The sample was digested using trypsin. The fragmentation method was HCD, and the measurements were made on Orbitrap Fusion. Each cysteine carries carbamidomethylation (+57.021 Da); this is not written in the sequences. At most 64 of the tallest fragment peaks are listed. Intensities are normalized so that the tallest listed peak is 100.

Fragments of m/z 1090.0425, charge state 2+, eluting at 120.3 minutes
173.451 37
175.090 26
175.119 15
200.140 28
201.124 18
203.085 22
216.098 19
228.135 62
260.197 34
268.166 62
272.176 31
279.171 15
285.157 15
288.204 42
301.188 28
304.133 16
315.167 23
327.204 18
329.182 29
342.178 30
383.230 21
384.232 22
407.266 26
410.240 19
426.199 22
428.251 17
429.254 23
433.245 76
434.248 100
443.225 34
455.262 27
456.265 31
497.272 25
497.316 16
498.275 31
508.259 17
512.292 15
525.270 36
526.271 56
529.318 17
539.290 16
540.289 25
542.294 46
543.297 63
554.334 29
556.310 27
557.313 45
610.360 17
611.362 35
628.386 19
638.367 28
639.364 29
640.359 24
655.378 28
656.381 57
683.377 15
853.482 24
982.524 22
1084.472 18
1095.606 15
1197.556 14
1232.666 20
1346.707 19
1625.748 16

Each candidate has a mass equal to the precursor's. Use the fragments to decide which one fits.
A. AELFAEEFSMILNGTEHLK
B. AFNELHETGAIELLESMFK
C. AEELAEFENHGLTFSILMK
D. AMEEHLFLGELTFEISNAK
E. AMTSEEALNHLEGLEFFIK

Choice E, AMTSEEALNHLEGLEFFIK.

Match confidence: 99%
Annotation: 260.197: y2, 407.266: y3, 554.334: y4, 683.377: y5, 853.482: y7, 982.524: y8, 1095.606: y9, 1232.666: y10, 1346.707: y11, 203.085: b2, 304.133: b3, 1084.472: b10, 1197.556: b11, 1625.748: b15, 175.090: a2